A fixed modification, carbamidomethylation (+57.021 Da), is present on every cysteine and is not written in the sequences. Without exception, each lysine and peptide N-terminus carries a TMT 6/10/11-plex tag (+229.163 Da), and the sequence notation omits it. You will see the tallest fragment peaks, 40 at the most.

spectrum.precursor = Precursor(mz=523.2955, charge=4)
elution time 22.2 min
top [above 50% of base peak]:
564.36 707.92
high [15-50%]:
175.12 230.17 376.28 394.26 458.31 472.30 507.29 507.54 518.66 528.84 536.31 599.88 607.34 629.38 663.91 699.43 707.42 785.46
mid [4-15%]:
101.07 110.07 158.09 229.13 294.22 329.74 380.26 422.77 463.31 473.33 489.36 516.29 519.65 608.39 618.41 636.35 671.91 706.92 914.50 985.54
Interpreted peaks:
y1 +K 376.28
y2 +L 489.36
y3 +E 618.41
precursor-CH4SO^4 507.29
imm(H) 110.07
tag ion 230.17
precursor-CH4SO^4 M+1 507.54
What it could be:
1. DNSGM[Oxidation]IDKHELK (fairly high)
Modified residues: oxidation on M5
Monoisotopic mass: 2089.1446 Da
Error: +4.0 ppm
Share of listed intensity explained: 14%
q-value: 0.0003
Observed mass: 2089.153 Da

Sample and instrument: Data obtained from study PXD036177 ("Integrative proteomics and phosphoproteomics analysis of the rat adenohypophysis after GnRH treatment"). Species: Rattus norvegicus. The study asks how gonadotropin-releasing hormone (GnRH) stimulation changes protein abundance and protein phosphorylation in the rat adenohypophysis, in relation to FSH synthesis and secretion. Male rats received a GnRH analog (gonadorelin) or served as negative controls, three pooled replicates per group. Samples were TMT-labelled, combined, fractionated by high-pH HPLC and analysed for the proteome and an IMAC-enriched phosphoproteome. Adenohypophysis lysed in 8 M urea, reduced, alkylated, trypsin digested, TMT labelled, high-pH reverse-phase fractionated, IMAC phosphopeptide enrichment; EASY-nLC 1200 nanoLC coupled to Q Exactive HF-X, DDA, MaxQuant. Protein digestion was performed with trypsin. Fragmentation | HCD.